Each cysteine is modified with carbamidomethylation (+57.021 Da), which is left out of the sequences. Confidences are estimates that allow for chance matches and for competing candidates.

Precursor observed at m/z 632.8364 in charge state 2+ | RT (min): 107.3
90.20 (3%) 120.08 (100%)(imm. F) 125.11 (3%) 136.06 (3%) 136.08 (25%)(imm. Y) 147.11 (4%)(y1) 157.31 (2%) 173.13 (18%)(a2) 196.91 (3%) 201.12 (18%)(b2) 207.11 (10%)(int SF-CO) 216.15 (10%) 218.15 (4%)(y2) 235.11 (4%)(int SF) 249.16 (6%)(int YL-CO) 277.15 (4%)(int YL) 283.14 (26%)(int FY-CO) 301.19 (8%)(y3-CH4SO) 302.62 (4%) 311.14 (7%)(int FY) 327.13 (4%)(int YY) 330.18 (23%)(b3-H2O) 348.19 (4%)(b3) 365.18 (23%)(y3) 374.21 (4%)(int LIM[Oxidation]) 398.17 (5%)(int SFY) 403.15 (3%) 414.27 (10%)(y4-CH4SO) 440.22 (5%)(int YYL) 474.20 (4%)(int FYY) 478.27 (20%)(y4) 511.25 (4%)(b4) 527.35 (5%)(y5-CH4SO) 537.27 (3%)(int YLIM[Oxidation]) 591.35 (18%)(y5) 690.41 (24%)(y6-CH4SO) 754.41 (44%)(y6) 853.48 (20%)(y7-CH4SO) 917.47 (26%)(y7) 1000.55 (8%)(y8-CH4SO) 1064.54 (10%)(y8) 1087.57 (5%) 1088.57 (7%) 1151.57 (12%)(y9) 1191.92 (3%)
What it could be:
1. LSFYYLIM[Oxidation]AK [secure]
Elemental formula: C62H93N11O15S
Calculated mass: 1263.6573 Da
Matched intensity: 92%
Bond coverage: 9 of 9

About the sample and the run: This one is from Homo sapiens. Experimental condition: material: wound fluid; clinical group: fingertip amputation wound; treatment: silicone finger cap. Cleaved with trypsin. Instrument of acquisition: Q Exactive HF.